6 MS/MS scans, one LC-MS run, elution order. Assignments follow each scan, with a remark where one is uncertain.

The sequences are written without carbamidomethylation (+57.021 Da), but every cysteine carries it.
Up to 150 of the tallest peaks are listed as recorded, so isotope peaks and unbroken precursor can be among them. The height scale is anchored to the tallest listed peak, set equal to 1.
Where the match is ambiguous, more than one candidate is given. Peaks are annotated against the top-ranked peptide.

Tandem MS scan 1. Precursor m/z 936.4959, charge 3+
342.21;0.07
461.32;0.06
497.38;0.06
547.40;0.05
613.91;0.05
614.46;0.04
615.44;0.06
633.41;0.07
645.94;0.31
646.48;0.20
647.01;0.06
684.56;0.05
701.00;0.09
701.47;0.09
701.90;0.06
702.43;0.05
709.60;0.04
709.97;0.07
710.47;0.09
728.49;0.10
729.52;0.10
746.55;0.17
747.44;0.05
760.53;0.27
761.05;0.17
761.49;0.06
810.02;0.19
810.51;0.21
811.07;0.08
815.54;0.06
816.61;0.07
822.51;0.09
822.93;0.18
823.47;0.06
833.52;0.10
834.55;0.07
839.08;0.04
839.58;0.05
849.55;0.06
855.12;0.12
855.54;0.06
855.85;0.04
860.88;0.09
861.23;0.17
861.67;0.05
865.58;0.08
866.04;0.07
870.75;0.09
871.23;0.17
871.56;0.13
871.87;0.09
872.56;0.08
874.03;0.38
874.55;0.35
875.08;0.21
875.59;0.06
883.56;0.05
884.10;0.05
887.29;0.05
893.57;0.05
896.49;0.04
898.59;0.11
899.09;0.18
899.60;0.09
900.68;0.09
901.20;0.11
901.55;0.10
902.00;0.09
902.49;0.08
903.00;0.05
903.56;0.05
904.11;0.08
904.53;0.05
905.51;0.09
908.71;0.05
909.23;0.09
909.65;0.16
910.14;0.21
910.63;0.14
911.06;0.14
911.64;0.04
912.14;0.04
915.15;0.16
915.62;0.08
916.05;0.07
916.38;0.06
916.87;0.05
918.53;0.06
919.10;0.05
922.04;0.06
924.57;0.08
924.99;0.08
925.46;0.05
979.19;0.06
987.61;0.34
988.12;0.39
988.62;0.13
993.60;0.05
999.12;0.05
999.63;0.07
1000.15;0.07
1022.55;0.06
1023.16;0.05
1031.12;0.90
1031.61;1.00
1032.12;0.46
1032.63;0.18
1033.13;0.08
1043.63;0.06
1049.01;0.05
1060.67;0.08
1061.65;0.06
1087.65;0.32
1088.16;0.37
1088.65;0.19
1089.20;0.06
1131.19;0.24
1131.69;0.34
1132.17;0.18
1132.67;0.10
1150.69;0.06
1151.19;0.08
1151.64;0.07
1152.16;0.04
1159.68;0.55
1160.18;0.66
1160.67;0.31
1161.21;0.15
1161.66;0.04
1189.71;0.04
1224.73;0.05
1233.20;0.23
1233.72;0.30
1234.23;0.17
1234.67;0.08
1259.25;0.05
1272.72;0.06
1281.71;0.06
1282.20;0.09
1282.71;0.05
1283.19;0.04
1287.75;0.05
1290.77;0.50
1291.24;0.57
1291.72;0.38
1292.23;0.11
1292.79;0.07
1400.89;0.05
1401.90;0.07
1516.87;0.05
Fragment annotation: y8 (993.60); y11²⁺ +PTV (645.94); y12²⁺ +Q (709.97); y13²⁺ +T (760.53); y14²⁺ +V (810.02); y15²⁺ +Q (874.03); y17²⁺ +NL (987.61); y18²⁺ +S (1031.12); y19²⁺ +L (1087.65); y21²⁺ +GS (1159.68); y22²⁺ +F (1233.20); y23³⁺ +D (860.88); b3 +LLD (342.21); b6 +FGS (633.41); b7 +L (746.55); b8 +S (833.52); b10 +NL (1060.67); b12 +QV (1287.75); b14 +TQ (1516.87); y12-H2O²⁺ (701.00); b7-H2O (728.49); b17-H2O²⁺ or y24³⁺ (898.59); y20²⁺ or b21-H2O²⁺ (1131.19); y11 or y23²⁺ (1290.77); b7 iso1 (747.44); b8 iso1 (834.55); b10 iso1 (1061.65)
Plausible peptides:
1) LLDFGSLSNLQVTQPTVGM[Oxidation]NFKQPR via the M+1 peak (confidence 0.70)
2) LLDFGSLSNLQ[Deamidated]VTQPTVGM[Oxidation]NFKQPR (confidence 0.10)
3) LLDFGSLSNLQVTQPTVGM[Oxidation]N[Deamidated]FKQPR (confidence 0.05)
4) LLDFGSLSNLQVTQ[Deamidated]PTVGM[Oxidation]NFKQPR (confidence 0.05)
The 1 Da shift has two readings: isotope or deamidation.
Precursor neutral mass: 2806.466 Da (M+1 peak)

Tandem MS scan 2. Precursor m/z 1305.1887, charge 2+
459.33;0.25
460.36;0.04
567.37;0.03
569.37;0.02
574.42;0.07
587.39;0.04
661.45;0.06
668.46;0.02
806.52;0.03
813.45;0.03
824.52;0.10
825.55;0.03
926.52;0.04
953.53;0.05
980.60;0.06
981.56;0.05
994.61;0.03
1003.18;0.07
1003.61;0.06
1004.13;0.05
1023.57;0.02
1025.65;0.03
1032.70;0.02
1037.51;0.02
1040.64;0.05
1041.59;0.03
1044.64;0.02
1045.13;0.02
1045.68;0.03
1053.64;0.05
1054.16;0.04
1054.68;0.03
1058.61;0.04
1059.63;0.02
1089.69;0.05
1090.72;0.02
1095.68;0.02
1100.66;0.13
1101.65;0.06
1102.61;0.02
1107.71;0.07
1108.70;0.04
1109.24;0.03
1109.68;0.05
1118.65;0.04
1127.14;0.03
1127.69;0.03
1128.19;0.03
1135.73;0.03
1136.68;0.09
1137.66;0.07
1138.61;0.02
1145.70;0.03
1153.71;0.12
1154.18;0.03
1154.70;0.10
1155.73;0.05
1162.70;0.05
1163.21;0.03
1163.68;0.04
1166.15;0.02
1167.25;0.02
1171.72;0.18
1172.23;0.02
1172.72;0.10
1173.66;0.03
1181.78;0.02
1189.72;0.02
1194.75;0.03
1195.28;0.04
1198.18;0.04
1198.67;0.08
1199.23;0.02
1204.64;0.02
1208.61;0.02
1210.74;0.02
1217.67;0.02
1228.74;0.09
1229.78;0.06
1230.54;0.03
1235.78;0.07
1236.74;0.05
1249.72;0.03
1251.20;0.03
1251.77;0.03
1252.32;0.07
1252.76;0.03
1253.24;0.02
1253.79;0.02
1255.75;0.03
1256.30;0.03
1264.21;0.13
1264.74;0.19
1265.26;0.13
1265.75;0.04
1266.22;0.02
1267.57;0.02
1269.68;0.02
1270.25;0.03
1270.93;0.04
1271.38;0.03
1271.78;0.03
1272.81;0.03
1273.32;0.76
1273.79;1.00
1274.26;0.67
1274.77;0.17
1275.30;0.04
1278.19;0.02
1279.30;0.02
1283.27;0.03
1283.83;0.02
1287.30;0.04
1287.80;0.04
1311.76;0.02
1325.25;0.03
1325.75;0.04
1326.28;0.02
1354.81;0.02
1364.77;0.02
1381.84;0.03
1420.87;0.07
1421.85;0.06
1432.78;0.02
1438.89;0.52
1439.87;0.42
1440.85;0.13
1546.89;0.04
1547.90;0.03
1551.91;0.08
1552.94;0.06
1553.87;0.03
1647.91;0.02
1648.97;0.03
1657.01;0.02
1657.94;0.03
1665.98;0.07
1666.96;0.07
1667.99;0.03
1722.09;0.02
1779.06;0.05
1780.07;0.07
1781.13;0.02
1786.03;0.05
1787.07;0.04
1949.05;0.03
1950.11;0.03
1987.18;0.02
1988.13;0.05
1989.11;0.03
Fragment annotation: y5 (459.33); y6 +N[Deamidated] (574.42); y7 +S (661.45); y8 +Y (824.52); y9 +E (953.53); y10 +F (1100.66); y11 +K (1228.74); y13 +PI (1438.89); y14 +I (1551.91); y15 +N (1665.98); y16 +L (1779.06); b10 (1058.61); b11 +I (1171.72); b13 +PI (1381.84); b15 +KF (1657.01); b16 +E (1786.03); b17 +Y (1949.05); y8-H2O (806.52); y11-H2O (1210.74); y13-H2O (1420.87); y15-NH3 (1648.97); y18-H2O (1987.18); y18-NH3 (1988.13); b6-H2O (587.39); b8-H2O (813.45); b9-H2O (926.52); b10-H2O (1040.64); b11-H2O (1153.71); b12-NH3 (1251.77); b13-NH3 (1364.77); y5 iso1 (460.36); y8 iso1 (825.55); b10 iso1 (1059.63); y10 iso1 (1101.65); y11 iso1 (1229.78); y13 iso1 (1439.87); y14 iso1 (1552.94); b15 iso1 (1657.94); y15 iso1 (1666.96); b16 iso1 (1787.07); b17 iso1 (1950.11); y18-NH3 iso1 (1989.11)
Plausible peptides:
1) LTAAM[Oxidation]TPELNIPIKFEYSN[Deamidated]GVVGK (confidence 0.95)
Bond coverage: 11 of 23; Precursor neutral mass: 2608.363 Da; Stretches of unproven order: L1-E8, P12-I13, G20-K24

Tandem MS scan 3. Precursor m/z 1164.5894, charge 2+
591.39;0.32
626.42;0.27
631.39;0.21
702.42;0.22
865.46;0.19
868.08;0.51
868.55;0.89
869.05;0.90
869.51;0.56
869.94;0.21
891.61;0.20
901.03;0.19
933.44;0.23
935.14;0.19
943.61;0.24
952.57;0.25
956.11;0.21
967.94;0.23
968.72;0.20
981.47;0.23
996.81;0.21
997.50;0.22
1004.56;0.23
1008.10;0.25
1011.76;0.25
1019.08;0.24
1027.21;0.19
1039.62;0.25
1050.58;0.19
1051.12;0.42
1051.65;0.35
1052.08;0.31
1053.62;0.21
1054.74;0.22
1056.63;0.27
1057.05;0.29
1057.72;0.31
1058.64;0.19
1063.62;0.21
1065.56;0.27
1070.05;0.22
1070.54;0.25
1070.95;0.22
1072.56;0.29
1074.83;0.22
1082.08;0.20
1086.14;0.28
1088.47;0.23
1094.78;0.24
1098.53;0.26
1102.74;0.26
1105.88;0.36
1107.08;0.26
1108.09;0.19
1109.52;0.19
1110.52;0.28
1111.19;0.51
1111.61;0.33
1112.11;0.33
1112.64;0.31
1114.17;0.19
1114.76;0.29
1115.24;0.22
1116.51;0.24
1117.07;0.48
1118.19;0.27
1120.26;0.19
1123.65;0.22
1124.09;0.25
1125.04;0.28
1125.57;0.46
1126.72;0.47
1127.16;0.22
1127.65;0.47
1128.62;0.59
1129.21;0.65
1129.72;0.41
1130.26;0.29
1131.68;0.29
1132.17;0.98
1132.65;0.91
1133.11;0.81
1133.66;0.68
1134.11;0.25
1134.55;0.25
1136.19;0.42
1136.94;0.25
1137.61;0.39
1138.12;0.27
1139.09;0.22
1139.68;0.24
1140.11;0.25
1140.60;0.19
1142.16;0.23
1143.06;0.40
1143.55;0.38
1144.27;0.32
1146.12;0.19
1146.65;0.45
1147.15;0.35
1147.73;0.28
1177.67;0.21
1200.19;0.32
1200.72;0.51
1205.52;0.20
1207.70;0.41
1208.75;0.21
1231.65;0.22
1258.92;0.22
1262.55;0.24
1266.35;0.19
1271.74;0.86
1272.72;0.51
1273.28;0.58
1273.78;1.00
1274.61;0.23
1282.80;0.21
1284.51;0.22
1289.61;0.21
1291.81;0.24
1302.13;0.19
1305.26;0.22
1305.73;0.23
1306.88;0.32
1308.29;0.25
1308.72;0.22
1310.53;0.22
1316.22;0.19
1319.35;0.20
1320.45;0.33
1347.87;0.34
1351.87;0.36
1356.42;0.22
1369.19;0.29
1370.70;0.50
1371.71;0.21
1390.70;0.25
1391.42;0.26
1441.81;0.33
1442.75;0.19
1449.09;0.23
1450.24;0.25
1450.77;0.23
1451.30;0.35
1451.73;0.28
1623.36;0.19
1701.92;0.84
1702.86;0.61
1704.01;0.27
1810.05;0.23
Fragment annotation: y6 (631.39); y7 +A (702.42); y8 +Y (865.46); y9 +S (952.57); y10 +T (1053.62); y11 +M[Oxidation] (1200.72); y12 +A (1271.74); y13 +V (1370.70); y14 +A (1441.81); y16 +PY (1701.92); b6 (626.42); b10 (1056.63); b11 +A (1127.65); b17 (1810.05); b8-H2O (868.55); b10-NH3 (1039.62); y12 iso1 (1272.72); y13 iso1 (1371.71); y14 iso1 (1442.75); y16 iso1 (1702.86)
Plausible peptides:
1) LPSLTNPYAVAM[Oxidation]TSYALANEGK via the M+1 peak (confidence 0.85)
Bond coverage: 11 of 21; Precursor neutral mass: 2327.164 Da (M+1 peak); Stretches of unproven order: L1-N6, P7-Y8, A18-K22

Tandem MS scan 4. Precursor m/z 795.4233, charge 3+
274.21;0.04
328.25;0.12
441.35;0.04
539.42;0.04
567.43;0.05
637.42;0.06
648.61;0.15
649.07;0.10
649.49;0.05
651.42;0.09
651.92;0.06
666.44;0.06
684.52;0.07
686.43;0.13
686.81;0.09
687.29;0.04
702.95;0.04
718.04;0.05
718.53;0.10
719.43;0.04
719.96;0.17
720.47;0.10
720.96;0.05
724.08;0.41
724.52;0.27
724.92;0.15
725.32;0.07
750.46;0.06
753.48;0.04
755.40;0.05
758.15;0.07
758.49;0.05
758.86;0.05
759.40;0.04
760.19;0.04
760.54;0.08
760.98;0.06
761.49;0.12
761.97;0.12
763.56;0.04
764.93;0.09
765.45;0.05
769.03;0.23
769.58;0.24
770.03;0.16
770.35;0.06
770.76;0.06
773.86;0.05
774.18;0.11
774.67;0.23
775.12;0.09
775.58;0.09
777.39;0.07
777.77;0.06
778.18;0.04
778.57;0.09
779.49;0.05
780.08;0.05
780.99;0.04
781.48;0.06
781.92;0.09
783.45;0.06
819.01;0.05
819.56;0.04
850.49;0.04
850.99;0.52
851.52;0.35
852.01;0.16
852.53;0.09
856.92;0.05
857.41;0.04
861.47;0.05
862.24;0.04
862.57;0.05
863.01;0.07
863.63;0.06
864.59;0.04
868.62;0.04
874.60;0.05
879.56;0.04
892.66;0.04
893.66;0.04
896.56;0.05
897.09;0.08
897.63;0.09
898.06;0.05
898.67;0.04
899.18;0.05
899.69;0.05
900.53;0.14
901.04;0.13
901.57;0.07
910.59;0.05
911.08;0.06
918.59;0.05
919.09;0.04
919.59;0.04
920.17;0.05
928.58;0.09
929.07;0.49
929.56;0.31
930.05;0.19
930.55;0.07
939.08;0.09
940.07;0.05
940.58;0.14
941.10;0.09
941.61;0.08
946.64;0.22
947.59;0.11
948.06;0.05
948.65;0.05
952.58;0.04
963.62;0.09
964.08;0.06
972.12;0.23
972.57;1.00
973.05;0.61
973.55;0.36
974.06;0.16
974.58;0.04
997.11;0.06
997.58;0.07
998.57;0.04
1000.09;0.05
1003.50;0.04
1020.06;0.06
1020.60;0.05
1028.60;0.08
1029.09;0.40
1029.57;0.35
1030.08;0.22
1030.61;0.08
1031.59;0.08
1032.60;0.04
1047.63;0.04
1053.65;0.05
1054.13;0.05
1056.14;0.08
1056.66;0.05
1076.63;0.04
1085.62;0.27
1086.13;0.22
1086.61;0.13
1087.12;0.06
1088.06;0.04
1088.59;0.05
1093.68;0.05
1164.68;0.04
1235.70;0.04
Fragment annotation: y2 +VR (274.21); y6 (750.46); y9 +M[Oxidation]PV (1093.68); y10 +A (1164.68); y11²⁺ +H (651.42); y14²⁺ +N[Deamidated]FH (850.99); y15²⁺ +V (900.53); y16²⁺ +G (929.07); y17²⁺ +S (972.57); y18²⁺ +L (1029.09); y19²⁺ +L (1085.62); y19³⁺ (724.08); y20³⁺ +L (761.97); b3 +TLL (328.25); b4 +L (441.35); b7 +SGV (684.52); b19²⁺ (1056.14); b17-H2O²⁺ (939.08); y12²⁺ or b13²⁺ (719.96); b9-H2O or y8-H2O (928.58); y8 or b9 (946.64)
Plausible peptides:
1) TLLLSGVN[Deamidated]FHHAM[Oxidation]PVLFSEVR (confidence 0.70)
Precursor neutral mass: 2383.248 Da

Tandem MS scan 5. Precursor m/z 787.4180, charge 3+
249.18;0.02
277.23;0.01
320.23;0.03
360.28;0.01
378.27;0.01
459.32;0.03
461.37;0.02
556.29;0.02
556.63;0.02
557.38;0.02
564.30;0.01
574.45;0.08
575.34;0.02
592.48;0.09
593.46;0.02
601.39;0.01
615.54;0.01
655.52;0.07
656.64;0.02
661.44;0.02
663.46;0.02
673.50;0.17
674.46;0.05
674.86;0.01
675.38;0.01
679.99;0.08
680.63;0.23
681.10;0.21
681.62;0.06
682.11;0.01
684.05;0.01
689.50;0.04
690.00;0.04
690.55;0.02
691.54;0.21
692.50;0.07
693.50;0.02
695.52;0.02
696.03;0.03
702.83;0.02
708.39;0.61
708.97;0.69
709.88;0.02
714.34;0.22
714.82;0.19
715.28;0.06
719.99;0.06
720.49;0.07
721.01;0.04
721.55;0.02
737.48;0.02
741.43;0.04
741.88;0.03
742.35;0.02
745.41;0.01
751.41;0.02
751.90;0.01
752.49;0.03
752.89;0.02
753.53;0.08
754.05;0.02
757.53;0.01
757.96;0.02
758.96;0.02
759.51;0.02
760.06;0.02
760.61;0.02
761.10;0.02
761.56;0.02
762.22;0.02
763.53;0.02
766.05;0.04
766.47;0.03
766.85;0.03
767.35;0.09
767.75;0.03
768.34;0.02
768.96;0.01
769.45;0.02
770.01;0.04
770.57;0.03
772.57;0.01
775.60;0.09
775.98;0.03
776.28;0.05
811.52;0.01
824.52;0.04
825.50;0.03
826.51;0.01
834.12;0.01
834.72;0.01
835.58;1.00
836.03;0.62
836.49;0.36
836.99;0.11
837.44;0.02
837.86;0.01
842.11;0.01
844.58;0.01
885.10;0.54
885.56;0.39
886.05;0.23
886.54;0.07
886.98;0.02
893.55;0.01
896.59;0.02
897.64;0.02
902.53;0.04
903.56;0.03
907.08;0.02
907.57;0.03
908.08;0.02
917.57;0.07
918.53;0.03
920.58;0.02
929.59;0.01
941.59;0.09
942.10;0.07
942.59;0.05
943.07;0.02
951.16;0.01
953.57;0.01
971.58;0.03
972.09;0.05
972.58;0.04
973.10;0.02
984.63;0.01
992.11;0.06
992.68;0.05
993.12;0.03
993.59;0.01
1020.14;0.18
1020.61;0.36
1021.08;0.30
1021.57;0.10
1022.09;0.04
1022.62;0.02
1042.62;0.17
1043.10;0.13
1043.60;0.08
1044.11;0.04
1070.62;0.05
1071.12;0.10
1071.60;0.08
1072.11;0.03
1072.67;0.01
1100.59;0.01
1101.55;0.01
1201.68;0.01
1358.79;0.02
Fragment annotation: y5 (673.50); y7 +PF (917.57); y12²⁺ (679.99); y15²⁺ +PVD (835.58); y16²⁺ +V (885.10); y17²⁺ +L (941.59); y18²⁺ +T (992.11); y19²⁺ +T (1042.62); b5 (592.48); b6 +V (691.54); y5-H2O (655.52); b4-H2O (461.37); b5-H2O (574.45); b7-H2O (770.57); b5-H2O iso1 (575.34); b5 iso1 (593.46); y5-H2O iso1 (656.64); y5 iso1 (674.46); b6 iso1 (692.50); y7 iso1 (918.53)
Plausible peptides:
1) YLTTLVPVDPSSGLPFPTHYR (confidence 0.90)
Bond coverage: 8 of 20; Precursor neutral mass: 2359.232 Da; Stretches of unproven order: Y1-L2, P7-D9, P10-L14, P15-F16, P17-R21

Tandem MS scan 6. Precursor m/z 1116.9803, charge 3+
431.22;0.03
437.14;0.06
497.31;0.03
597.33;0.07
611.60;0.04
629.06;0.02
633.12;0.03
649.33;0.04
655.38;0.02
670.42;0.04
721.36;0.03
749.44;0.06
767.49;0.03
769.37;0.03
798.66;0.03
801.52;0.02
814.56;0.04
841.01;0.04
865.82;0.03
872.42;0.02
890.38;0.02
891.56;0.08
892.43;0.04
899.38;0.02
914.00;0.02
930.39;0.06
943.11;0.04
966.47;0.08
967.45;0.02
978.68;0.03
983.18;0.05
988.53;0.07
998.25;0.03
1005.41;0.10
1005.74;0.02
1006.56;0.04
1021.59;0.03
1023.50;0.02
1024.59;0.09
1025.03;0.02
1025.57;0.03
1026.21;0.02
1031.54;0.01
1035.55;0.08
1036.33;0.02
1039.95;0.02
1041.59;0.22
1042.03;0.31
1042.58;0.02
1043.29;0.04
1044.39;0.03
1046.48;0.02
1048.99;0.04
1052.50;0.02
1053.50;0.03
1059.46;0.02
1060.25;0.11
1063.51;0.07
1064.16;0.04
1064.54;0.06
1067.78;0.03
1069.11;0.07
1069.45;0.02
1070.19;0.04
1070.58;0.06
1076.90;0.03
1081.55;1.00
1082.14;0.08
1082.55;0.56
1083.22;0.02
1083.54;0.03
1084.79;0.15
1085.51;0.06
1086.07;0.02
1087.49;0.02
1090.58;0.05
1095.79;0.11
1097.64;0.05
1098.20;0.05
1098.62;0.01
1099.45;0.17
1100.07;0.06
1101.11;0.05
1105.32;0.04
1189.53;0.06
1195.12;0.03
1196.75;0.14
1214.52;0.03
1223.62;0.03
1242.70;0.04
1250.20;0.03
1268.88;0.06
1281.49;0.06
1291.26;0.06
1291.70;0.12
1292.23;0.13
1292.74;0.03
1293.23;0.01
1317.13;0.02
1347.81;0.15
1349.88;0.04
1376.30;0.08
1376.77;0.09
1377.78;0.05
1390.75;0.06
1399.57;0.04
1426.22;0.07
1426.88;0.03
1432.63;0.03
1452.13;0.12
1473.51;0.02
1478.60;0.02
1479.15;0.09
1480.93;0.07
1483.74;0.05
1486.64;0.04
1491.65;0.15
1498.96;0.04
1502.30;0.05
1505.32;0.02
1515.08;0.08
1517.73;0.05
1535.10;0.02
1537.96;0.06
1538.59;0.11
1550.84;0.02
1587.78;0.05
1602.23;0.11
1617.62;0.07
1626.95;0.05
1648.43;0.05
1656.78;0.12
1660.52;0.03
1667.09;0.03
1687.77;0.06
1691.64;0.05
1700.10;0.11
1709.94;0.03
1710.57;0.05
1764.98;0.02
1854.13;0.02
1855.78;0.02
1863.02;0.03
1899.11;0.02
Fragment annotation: y6 (670.42); y14 (1452.13); y25²⁺ (1291.70); y26²⁺ +L (1347.81); y27²⁺ +G (1376.77); y31³⁺ (1041.59); b6 (597.33); b8 +GL (767.49); b31²⁺ (1538.59)
Plausible peptides:
1) ILPTATGLPVELSLYSAAVAVAAVEIKPTLSPR via the M+1 peak (confidence 0.90)
Bond coverage: 7 of 32; Precursor neutral mass: 3347.919 Da (M+1 peak); Stretches of unproven order: P3-T6, P9-V19, A20-K27, P28-S31, P32-R33

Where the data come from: The study examines how chronic exposure to low-dose ionizing radiation changes the whole-body proteome of medaka fish. Fish were exposed for 190 days to one of three dose rates (2.25, 21.01 or 204.3 mGy/day), and whole-body proteomes were analysed. Whole-body medaka protein extracts separated by gel electrophoresis and in-gel digested. The sample: organism: Oryzias latipes; material: whole body. Protein digestion was performed with trypsin. The fragment scans are low resolution (about ±0.5 m/z).